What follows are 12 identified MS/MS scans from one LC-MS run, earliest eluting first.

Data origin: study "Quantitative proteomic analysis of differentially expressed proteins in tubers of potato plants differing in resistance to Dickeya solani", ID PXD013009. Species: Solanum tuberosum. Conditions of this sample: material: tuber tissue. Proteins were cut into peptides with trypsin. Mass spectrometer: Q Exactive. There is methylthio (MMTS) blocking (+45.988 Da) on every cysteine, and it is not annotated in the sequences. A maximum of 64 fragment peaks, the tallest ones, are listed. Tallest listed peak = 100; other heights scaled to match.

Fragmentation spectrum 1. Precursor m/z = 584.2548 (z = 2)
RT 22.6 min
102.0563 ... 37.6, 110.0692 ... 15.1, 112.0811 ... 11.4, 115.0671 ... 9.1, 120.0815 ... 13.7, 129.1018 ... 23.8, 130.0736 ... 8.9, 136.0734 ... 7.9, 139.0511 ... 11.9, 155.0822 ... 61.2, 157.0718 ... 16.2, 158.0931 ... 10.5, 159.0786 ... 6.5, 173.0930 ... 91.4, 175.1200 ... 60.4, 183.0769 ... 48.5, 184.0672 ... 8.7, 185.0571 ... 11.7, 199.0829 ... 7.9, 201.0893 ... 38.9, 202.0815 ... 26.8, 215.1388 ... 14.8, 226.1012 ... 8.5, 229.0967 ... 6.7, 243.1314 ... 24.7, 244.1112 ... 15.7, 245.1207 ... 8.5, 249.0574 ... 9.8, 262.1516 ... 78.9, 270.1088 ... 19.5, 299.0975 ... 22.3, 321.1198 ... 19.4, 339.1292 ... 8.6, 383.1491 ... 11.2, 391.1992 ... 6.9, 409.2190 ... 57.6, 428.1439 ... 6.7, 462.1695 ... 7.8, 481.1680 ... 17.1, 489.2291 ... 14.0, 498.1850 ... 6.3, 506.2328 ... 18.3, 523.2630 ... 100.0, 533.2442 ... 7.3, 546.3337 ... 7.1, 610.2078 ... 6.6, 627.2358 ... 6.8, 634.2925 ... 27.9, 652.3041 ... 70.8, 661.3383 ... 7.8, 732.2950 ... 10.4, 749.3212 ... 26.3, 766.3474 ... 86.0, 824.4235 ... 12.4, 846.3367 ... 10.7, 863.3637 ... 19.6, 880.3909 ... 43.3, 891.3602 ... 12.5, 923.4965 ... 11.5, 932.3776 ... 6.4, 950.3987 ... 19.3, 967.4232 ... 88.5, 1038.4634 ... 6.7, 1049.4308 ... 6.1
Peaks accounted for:
ion	m/z
y1	175.1200
y2	262.1516
y3	409.2190
y4	523.2630
y5	652.3041
y6	766.3474
y7	880.3909
y8	967.4232
y9	1038.4634
b2	201.0893
y1-NH3	158.0931
y4-NH3	506.2328
y5-H2O	634.2925
y6-NH3	749.3212
y7-NH3	863.3637
y8-NH3	950.3987
b2-H2O	183.0769
b3-H2O	270.1088
b6-H2O	627.2358
a1	102.0563
a2	173.0930
int SN	202.0815
F immonium	120.0815
Sequences that fit:
#1 EASNNENFSR, 0.99

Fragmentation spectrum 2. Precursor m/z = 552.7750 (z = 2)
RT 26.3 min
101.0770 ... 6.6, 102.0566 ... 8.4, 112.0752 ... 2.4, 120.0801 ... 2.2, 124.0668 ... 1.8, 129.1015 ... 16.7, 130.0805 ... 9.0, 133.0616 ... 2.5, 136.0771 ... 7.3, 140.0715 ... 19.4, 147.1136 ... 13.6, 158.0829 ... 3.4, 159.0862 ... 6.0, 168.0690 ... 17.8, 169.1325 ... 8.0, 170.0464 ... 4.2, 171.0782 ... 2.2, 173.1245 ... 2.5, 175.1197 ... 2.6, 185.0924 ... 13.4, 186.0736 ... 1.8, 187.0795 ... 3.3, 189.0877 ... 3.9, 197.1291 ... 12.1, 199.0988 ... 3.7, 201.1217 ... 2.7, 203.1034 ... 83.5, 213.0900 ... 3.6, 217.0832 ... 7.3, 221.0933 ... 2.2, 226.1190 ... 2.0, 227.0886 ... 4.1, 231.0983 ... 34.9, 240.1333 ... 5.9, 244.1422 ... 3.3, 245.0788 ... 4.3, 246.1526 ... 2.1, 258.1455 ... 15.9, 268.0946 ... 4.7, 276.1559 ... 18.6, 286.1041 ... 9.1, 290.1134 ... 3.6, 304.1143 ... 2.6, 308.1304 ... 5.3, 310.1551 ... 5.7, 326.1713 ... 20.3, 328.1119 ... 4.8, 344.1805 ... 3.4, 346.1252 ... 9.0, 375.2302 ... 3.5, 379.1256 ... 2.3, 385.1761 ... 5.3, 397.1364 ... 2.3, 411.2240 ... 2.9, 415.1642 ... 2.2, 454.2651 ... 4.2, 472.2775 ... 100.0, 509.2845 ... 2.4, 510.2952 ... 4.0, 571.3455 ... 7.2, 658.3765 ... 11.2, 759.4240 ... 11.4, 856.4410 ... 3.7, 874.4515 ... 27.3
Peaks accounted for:
ion	m/z
y1	147.1136
y2	276.1559
y4	472.2775
y5	571.3455
y6	658.3765
y7	759.4240
y8	874.4515
b2	231.0983
b3	346.1252
y1-H2O	129.1015
y2-H2O	258.1455
y4-H2O	454.2651
y8-H2O	856.4410
b2-H2O	213.0900
b3-H2O	328.1119
a2	203.1034
int VP-CO	169.1325
int TS-H2O	171.0782
int TS	189.0877
int VP	197.1291
int DT	217.0832
int ED	245.0788
int DTS-H2O	286.1041
int DTS	304.1143
int PVE	326.1713
E immonium	102.0566
Sequences that fit:
#1 TEDTSVPVEK, 0.99

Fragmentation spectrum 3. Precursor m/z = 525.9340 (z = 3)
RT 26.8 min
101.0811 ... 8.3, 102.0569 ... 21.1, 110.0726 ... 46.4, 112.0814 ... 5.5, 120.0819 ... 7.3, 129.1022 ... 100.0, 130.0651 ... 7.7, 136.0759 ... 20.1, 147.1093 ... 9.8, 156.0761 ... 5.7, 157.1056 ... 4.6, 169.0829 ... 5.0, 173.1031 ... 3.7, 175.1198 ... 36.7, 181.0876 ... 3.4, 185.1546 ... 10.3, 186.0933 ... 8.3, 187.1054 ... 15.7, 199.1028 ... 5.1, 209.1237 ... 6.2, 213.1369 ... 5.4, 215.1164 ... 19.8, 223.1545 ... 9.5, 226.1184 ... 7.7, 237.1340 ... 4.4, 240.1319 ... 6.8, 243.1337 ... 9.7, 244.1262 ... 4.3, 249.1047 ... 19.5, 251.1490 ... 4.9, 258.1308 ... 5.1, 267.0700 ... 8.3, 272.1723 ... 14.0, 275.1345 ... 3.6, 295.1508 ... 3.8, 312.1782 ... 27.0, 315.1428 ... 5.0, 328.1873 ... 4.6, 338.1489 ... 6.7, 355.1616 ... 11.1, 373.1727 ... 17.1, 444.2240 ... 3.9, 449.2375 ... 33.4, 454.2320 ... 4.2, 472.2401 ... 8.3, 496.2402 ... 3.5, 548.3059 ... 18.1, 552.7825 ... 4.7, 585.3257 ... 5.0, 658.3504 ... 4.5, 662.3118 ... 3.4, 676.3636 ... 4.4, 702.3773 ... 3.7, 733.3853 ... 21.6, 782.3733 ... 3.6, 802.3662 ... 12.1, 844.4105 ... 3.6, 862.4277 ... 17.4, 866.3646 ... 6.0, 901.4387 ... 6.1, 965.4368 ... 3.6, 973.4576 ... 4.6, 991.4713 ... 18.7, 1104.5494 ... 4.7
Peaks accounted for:
ion	m/z
y1	175.1198
y2	312.1782
y3	449.2375
y4	548.3059
y5	676.3636
y6	733.3853
y7	862.4277
y8	991.4713
y8^2	496.2402
y9	1104.5494
y9^2	552.7825
b3	373.1727
b4	472.2401
b5	585.3257
y2-NH3	295.1508
y7-H2O	844.4105
y8-H2O	973.4576
b2-H2O	240.1319
b3-H2O	355.1616
b4-H2O	454.2320
a1	102.0569
int VH	237.1340
int IE	243.1337
int DVI	328.1873
H immonium	110.0726
Sequences that fit:
#1 [Acetyl]-SKDVIEEGQVHHR, 0.99

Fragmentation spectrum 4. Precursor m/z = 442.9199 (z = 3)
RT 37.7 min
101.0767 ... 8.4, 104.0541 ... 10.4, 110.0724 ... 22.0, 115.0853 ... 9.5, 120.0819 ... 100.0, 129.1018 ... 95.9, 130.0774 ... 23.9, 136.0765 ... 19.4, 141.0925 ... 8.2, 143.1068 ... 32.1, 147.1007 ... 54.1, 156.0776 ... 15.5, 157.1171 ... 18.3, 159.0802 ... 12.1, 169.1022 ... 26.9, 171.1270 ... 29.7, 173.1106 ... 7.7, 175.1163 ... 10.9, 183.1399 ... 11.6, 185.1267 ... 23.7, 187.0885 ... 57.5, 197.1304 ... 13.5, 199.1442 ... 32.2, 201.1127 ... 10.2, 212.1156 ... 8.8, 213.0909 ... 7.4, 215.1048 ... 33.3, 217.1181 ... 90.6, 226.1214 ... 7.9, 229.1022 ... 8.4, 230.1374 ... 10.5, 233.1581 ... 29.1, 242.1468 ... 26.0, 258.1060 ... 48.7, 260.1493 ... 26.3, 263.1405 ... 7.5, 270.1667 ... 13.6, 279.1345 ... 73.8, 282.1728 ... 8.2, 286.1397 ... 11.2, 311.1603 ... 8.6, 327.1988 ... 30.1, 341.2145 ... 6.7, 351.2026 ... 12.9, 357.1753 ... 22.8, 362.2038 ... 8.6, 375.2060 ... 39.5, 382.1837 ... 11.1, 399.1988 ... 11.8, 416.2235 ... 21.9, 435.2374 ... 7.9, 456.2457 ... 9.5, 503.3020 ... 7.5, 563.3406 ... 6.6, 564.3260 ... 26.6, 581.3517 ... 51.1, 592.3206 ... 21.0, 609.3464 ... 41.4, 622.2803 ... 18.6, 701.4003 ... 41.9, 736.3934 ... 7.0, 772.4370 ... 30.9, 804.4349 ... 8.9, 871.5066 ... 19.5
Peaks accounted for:
ion	m/z
y3	375.2060
y4	503.3020
y6	701.4003
y6^2	351.2026
y7	772.4370
y8	871.5066
b2	215.1048
b3	286.1397
b4	357.1753
b5	456.2457
y1-H2O	129.1018
M immonium	104.0541
Sequences that fit:
#1 VDAAVVAPTKPMK, 0.99

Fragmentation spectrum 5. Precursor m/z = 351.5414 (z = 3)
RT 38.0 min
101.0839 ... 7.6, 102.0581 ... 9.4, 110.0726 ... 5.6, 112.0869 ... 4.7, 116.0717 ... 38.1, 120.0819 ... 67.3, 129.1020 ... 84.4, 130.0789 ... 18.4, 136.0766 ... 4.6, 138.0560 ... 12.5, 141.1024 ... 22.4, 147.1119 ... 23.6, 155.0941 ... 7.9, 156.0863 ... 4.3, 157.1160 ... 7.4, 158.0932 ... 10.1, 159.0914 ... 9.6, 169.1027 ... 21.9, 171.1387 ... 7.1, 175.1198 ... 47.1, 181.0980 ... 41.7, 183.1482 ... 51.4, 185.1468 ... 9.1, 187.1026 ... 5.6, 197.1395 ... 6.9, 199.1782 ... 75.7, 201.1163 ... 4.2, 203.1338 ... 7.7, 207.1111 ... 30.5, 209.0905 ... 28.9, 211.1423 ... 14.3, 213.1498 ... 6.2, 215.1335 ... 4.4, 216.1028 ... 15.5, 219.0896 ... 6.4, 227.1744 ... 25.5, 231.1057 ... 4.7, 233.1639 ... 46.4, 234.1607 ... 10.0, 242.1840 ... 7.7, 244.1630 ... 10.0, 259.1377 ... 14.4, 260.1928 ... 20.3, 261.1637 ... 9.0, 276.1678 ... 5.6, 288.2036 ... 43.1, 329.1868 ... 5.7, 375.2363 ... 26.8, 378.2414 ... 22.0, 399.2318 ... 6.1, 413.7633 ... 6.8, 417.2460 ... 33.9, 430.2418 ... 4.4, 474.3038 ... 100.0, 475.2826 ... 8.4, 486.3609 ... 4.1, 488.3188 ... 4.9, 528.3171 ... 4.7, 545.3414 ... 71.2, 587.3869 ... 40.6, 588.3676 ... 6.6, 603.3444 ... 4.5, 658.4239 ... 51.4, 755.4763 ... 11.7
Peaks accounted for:
ion	m/z
y1	175.1198
y2	288.2036
y3	417.2460
y4	545.3414
y5	658.4239
y6	755.4763
y6^2	378.2414
y7^2	413.7633
y1-NH3	158.0932
y3-H2O	399.2318
y4-NH3	528.3171
b2-H2O	209.0905
R-NH3 immonium	112.0869
Sequences that fit:
#1 EPAPLKEIR, 0.99

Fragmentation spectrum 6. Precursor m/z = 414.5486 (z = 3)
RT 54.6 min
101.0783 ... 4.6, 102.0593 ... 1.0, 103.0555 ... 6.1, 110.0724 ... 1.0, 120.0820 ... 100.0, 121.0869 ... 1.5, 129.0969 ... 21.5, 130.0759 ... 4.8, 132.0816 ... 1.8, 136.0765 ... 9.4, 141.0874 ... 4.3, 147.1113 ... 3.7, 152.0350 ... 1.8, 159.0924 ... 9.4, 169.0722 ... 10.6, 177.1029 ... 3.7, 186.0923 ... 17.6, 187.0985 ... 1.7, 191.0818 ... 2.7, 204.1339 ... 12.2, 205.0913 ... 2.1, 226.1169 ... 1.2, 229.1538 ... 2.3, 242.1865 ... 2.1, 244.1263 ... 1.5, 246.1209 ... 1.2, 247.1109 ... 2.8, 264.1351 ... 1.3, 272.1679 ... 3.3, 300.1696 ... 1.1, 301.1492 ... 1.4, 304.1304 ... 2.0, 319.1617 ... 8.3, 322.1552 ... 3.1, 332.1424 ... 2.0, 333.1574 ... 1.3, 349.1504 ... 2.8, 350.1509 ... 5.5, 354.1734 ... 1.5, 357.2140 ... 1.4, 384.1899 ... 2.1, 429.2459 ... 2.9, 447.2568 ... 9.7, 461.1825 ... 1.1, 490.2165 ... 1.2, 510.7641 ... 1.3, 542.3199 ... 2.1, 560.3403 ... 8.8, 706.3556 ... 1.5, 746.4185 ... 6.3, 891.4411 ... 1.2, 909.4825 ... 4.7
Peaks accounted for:
ion	m/z
y1	147.1113
y2	204.1339
y3	319.1617
y4	447.2568
y5	560.3403
y6	746.4185
y7	909.4825
b3	333.1574
y3-H2O	301.1492
y4-H2O	429.2459
y8-NH3^2	510.7641
a2	177.1029
int IK	242.1865
int WI	300.1696
int YW-CO	322.1552
int GQY	349.1504
int YW	350.1509
int IKD	357.2140
F immonium	120.0820
Y immonium	136.0765
W immonium	159.0924
F immonium+i	121.0869
Sequences that fit:
#1 FGQYWIKDGK, 0.99

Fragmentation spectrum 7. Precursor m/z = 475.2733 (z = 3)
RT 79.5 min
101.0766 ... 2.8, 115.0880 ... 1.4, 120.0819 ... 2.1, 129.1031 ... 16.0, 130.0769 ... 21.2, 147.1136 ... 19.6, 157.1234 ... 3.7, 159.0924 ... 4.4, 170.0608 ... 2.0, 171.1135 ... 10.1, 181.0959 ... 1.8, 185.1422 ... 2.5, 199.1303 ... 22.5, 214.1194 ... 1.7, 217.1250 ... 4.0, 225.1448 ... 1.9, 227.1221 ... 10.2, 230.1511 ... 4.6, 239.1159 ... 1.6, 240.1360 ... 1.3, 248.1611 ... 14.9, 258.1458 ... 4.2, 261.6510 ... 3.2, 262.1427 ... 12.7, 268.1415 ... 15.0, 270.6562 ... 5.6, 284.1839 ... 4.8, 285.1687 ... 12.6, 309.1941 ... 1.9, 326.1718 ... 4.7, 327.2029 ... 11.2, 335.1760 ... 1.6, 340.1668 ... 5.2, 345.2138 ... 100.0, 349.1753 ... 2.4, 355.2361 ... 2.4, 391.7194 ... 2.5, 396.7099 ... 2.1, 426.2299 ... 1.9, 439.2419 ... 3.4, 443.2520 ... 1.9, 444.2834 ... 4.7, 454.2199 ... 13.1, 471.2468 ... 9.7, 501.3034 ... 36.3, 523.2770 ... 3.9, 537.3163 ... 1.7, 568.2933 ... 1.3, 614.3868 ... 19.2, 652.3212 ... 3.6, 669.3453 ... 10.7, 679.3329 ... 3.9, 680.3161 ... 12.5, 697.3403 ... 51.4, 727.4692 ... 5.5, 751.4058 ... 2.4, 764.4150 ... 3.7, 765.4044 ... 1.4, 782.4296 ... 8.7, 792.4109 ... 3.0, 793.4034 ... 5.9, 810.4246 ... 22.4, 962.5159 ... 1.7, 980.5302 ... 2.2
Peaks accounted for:
ion	m/z
y1	147.1136
y2	248.1611
y3	345.2138
y4	444.2834
y5	501.3034
y6	614.3868
y7	727.4692
b2	285.1687
b3	471.2468
b4	568.2933
b5	697.3403
b5^2	349.1753
b6	810.4246
b8	980.5302
y1-H2O	129.1031
y2-H2O	230.1511
y3-H2O	327.2029
y7-H2O^2	355.2361
b2-NH3	268.1415
b3-NH3	454.2199
b3-H2O^2	227.1221
b5-H2O	679.3329
b5-NH3	680.3161
b5-H2O^2	340.1668
b6-H2O	792.4109
b6-NH3	793.4034
b6-H2O^2	396.7099
b8-H2O	962.5159
a3	443.2520
a5	669.3453
a6	782.4296
int IG	171.1135
W immonium	159.0924
Sequences that fit:
#1 QRWPELIGVPTK, 0.99

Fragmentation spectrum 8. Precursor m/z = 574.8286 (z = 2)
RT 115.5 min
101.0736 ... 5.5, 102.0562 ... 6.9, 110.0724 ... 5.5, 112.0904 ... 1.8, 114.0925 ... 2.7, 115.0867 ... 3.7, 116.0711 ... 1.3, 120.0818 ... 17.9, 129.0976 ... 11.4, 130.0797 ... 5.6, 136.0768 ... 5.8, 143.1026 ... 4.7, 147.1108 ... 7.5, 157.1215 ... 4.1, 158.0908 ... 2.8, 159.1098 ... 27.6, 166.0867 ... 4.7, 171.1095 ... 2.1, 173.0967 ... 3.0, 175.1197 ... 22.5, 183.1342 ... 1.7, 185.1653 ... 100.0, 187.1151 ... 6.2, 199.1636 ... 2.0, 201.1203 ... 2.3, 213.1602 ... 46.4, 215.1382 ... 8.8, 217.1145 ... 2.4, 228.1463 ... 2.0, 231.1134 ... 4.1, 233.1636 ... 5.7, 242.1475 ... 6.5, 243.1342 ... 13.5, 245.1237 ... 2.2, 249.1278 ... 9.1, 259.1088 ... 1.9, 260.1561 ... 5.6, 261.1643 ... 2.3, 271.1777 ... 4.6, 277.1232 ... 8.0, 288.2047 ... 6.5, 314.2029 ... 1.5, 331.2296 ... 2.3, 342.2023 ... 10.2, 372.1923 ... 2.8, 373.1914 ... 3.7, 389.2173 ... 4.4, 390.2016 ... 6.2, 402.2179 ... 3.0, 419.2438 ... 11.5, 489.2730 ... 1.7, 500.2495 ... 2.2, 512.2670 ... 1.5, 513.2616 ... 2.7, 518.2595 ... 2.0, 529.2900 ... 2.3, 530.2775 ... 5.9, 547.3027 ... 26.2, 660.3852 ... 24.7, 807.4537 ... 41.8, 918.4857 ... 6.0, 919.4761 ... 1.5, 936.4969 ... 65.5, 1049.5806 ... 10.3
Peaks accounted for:
ion	m/z
y1	175.1197
y2	288.2047
y3	419.2438
y4	547.3027
y5	660.3852
y6	807.4537
y7	936.4969
y8	1049.5806
b2	213.1602
b3	342.2023
b4	489.2730
y1-NH3	158.0908
y2-NH3	271.1777
y3-NH3	402.2179
y4-H2O	529.2900
y4-NH3	530.2775
y7-H2O	918.4857
y7-NH3	919.4761
a2	185.1653
int LE-CO	215.1382
int LE	243.1342
int LEF-H2O	372.1923
int IQM	373.1914
int FIQ	389.2173
int LEF	390.2016
int EFIQ	518.2595
E immonium	102.0562
F immonium	120.0818
Sequences that fit:
#1 VLEFIQMLR, 0.99

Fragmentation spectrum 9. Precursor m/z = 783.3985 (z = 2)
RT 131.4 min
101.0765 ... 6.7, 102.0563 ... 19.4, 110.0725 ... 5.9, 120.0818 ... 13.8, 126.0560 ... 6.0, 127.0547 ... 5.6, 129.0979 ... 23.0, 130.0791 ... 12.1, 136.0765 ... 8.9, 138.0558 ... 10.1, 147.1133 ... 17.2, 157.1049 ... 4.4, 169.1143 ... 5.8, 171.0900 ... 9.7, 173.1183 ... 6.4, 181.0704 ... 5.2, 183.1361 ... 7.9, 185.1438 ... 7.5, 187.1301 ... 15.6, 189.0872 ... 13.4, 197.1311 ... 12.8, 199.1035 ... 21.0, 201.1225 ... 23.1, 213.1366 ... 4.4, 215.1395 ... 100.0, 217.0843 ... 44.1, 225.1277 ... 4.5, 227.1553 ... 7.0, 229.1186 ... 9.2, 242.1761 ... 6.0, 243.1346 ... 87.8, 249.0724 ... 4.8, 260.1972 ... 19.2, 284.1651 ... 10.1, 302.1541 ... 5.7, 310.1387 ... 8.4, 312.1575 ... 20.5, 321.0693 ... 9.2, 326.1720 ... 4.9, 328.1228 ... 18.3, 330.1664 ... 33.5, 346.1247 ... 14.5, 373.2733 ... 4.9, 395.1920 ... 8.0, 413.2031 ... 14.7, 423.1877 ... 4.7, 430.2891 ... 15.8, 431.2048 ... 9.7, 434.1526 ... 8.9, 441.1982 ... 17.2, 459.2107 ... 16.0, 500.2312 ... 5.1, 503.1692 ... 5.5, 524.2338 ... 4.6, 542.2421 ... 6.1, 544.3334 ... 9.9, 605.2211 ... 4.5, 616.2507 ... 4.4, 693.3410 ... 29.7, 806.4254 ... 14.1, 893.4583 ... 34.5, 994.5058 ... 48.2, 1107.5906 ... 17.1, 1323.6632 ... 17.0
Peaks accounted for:
ion	m/z
y1	147.1133
y2	260.1972
y6	693.3410
y7	806.4254
y8	893.4583
y9	994.5058
y10	1107.5906
y12	1323.6632
b2	243.1346
b3	330.1664
b4	459.2107
b3-H2O	312.1575
b4-H2O	441.1982
a2	215.1395
int TS	189.0872
int SI	201.1225
int CNG	321.0693
int ESE	346.1247
int ICNG	434.1526
E immonium	102.0563
Sequences that fit:
#1 IESELTSICNGILK, 0.99

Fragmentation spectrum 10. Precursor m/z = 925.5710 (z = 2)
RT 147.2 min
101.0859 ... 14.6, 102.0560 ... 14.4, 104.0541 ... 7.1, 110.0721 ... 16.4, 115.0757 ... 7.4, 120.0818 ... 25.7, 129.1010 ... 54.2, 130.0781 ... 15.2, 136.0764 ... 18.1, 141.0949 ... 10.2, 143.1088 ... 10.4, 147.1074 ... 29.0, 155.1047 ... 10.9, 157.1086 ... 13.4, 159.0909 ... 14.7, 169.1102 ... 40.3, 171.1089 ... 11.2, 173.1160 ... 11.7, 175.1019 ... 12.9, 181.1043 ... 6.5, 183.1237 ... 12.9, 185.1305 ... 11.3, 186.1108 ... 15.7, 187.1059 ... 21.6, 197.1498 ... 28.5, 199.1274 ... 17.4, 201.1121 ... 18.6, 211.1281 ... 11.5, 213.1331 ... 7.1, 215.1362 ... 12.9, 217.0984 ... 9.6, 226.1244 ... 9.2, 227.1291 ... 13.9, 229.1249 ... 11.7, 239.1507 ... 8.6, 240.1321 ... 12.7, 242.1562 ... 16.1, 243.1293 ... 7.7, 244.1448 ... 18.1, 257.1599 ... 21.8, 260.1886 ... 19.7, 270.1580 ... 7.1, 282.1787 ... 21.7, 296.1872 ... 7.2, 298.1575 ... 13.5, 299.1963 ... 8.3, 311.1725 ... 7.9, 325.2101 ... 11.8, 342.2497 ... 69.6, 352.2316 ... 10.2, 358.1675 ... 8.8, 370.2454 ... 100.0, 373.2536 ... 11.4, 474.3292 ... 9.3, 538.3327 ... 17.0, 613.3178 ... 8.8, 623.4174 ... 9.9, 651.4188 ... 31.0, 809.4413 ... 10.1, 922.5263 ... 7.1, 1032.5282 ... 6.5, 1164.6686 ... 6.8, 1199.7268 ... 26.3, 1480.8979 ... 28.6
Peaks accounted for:
ion	m/z
y4	474.3292
y11	1199.7268
y14	1480.8979
b3	257.1599
b4	370.2454
b6	538.3327
b7	651.4188
b12	1164.6686
y1-H2O	129.1010
b3-H2O	239.1507
b3-NH3	240.1321
b4-H2O	352.2316
a4	342.2497
int PTVSEV	613.3178
E immonium	102.0560
Sequences that fit:
#1 KGAIPALPTVSEVLTLLK, 0.90

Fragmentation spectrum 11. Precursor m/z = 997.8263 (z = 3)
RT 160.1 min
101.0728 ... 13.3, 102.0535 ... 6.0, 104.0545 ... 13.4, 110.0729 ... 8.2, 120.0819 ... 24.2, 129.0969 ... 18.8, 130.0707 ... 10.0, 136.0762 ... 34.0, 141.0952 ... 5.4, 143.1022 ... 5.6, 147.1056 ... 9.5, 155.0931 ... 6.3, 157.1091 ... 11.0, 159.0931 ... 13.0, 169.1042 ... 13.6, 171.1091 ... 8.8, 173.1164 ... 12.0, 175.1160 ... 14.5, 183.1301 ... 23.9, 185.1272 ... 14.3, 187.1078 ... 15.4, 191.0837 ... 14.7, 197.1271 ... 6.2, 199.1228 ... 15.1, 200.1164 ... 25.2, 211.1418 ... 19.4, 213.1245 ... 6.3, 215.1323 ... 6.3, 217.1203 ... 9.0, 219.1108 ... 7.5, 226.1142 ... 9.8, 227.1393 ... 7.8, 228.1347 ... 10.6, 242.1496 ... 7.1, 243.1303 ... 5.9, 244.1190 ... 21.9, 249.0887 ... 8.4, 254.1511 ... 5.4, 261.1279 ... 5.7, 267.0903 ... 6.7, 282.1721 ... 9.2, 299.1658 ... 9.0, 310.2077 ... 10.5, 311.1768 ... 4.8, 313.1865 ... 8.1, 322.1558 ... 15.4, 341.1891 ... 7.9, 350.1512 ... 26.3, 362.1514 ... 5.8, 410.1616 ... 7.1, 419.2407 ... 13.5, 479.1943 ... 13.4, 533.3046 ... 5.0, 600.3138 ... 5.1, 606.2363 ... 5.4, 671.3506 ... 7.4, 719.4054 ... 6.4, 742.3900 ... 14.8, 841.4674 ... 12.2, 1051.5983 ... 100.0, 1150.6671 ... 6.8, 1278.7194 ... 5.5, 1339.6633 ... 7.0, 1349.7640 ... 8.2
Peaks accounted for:
ion	m/z
y4	600.3138
y5	671.3506
y6	742.3900
y7	841.4674
y9	1051.5983
y10	1150.6671
y11	1278.7194
y12	1349.7640
b2	350.1512
b3	479.1943
y1-H2O	157.1091
y3-H2O	419.2407
a2	322.1558
int VAA	242.1496
int IAQ	313.1865
Q immonium	101.0728
M immonium	104.0545
Y immonium	136.0762
W immonium	159.0931
Sequences that fit:
#1 YWEPTYEDSMNLIAQVPLVAAYVYR, 0.90

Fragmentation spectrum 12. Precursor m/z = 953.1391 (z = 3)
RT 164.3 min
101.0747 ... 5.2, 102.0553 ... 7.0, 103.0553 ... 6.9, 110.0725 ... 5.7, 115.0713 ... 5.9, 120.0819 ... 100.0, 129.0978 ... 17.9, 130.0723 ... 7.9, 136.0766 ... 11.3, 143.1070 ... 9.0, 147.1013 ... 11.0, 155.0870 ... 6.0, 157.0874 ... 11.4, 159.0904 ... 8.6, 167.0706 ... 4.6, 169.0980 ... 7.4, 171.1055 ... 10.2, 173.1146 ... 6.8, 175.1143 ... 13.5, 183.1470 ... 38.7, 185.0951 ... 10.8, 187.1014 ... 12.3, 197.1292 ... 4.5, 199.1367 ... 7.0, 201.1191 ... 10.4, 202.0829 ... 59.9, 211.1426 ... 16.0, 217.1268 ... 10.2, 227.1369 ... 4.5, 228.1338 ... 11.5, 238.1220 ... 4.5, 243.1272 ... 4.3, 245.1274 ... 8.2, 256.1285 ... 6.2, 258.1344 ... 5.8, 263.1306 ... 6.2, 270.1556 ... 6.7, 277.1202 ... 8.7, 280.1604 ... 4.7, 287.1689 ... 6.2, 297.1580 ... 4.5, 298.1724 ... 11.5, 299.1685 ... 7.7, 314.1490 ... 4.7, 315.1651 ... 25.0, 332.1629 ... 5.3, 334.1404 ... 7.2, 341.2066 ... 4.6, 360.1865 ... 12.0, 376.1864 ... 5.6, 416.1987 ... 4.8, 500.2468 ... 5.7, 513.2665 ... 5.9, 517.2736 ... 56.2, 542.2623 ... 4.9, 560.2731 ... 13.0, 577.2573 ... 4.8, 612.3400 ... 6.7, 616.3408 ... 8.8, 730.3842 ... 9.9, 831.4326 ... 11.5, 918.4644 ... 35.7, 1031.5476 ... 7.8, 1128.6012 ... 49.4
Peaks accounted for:
ion	m/z
y5	517.2736
y6	616.3408
y7	730.3842
y8	831.4326
y9	918.4644
y10	1031.5476
y11	1128.6012
b2	202.0829
b3	315.1651
b5	577.2573
y5-NH3	500.2468
b3-H2O	297.1580
a3	287.1689
int VP	197.1292
int PI	211.1426
int NI	228.1338
int PF	245.1274
int FE	277.1202
int PFS-H2O	314.1490
int PFS	332.1629
int FEG	334.1404
int IFD	376.1864
int PISTN	513.2665
int PFSLD	560.2731
E immonium	102.0553
F immonium	120.0819
Sequences that fit:
#1 SNIFDPFSLDLFEGFPISTNVPSSAR, 0.90